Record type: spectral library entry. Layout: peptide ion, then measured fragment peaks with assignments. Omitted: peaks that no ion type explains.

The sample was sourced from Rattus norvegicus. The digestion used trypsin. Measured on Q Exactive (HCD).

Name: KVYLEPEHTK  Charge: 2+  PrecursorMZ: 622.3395
> 147.1117 0.08 y(1)
> 228.1697 0.13 b(2)
> 248.1603 0.10 y(2)
> 364.1589 0.10 internal-PEH
> 367.2056 0.09 y(3)-H2O
> 373.2219 0.08 b(3)-H2O
> 385.2176 0.39 y(3)
> 465.2083 0.14 internal-PEHT
> 504.3185 0.09 b(4)
> 593.2977 0.08 y(5)-H2O
> 611.3118 0.97 y(5)
> 722.3377 0.32 y(6)-H2O
> 740.3525 0.31 y(6)
> 853.4395 0.26 y(7)
> 998.5066 0.12 y(8)-H2O
> 1016.5070 1.00 y(8)
> 1115.5634 0.32 y(9)
Probability: 0.99

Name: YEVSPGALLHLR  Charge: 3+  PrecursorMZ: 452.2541
> 155.0810 0.13 internal-PG
> 157.0970 0.12 internal-SP-CO
> 159.1125 0.09 internal-VS-CO
> 175.1188 0.20 y(1)
> 185.0921 0.05 internal-SP
> 187.1076 0.07 internal-VS
> 201.1226 0.18 internal-EV-CO
> 211.1075 0.03 internal-EV-H2O
> 224.1023 0.06 internal-SPG-H2O
> 226.1178 0.27 internal-PGA
> 229.1180 0.02 internal-EV
> 242.1135 0.09 internal-SPG
> 242.1505 0.02 internal-GAL
> 251.1498 0.06 internal-LH
> 265.1176 0.91 a(2)
> 269.6762 0.03 y(4)²⁺
> 271.1726 0.02 y(2)-NH3
> 288.2016 0.15 y(2)
> 293.1126 0.53 b(2)
> 313.1500 0.06 internal-SPGA
> 326.2176 0.02 y(5)²⁺
> 339.2026 0.13 internal-PGAL
> 361.7371 0.08 y(6)²⁺
> 364.2327 0.03 internal-LLH
> 390.2474 0.12 y(7)²⁺
> 408.2327 0.08 y(3)-NH3
> 425.2607 0.50 y(3)
> 430.2626 0.02 y(8)-NH3²⁺
> 438.7737 1.00 y(8)²⁺
> 473.2827 0.03 y(9)-H2O²⁺
> 482.2896 0.22 y(9)²⁺
> 538.3451 0.61 y(4)
> 589.3429 0.03 internal-PGALLH
> 651.4292 0.38 y(5)
> 722.4649 0.32 y(6)
> 762.4612 0.03 y(7)-NH3
> 779.4873 0.92 y(7)
> 876.5408 0.56 y(8)
> 963.5716 0.16 y(9)
Probability: 0.99

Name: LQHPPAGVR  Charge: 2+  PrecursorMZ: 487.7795
> 175.1185 0.06 y(1)
> 225.1217 0.04 b(2)-NH3
> 235.1185 0.06 internal-HP
> 242.1490 0.04 b(2)
> 298.6786 0.24 y(6)²⁺
> 361.1980 0.08 b(3)-H2O
> 367.2082 0.13 y(7)²⁺
> 379.2087 0.18 b(3)
> 385.2157 0.07 y(4)-NH3
> 402.2461 0.02 y(4)
> 422.2359 0.02 internal-PPAGV
> 422.7276 0.02 y(8)-NH3²⁺
> 499.2969 0.21 y(5)
> 579.3273 0.06 y(6)-NH3
> 596.3500 1.00 y(6)
> 733.4071 0.24 y(7)
Probability: 0.98